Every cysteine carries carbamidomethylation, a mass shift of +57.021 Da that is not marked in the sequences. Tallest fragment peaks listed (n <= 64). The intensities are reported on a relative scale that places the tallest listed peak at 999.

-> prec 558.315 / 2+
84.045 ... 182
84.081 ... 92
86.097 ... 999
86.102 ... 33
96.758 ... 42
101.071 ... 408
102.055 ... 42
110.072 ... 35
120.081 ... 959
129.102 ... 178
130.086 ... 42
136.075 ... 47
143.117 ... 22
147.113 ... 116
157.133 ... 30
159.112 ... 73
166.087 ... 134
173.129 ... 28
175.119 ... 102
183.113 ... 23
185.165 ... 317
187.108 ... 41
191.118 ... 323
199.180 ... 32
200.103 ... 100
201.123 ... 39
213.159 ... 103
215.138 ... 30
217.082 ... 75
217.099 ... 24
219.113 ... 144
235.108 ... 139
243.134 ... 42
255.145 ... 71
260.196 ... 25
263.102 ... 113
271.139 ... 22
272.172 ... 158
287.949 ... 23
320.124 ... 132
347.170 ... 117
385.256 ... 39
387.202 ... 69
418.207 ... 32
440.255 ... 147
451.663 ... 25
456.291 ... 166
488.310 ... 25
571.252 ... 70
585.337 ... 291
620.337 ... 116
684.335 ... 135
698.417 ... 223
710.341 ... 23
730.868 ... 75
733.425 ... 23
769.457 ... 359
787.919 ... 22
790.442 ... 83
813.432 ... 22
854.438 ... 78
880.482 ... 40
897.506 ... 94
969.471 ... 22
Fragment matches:
175.119	y1 +R
272.172	y2 +P
385.256	y3 +L
456.291	y4 +A
585.337	y5 +E
698.417	y6 +L
769.457	y7 +A
897.506	y8 +Q
219.113	b2 +FA
347.170	b3 +Q
418.207	b4 +A
255.145	y2-NH3
880.482	y8-NH3
440.255	y8-H2O++
191.118	a2
200.103	internal-AQ
215.138	internal-LE-CO
243.134	internal-LE
271.139	internal-AQA
84.045	Imm-E-H2O
86.097	Imm-L/I
101.071	Imm-Q
102.055	Imm-E
120.081	Imm-F
Top candidate: FAQALEALPR
Certainty: high
Elemental formula: C51H82N14O14
Intensity explained: 65%
Cleavages seen: 8 of 9
From protein: T-complex protein 1 subunit theta (TRIADDRAFT_25783, B3RYD2)
Order taken from the database: F1-A2
Looks chimeric with: FDGILGM(ox)GYK (2+, m/z 558.77): y1 147.113, b2 263.102, b3 320.124, y5 571.252, y6 684.335, y8 854.438, y9 969.471

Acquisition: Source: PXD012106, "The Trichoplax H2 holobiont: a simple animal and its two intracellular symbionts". Sample species: Trichoplax sp. H2. Enzymatic digestion was performed using trypsin. Instrument: Q Exactive; fragmentation: HCD.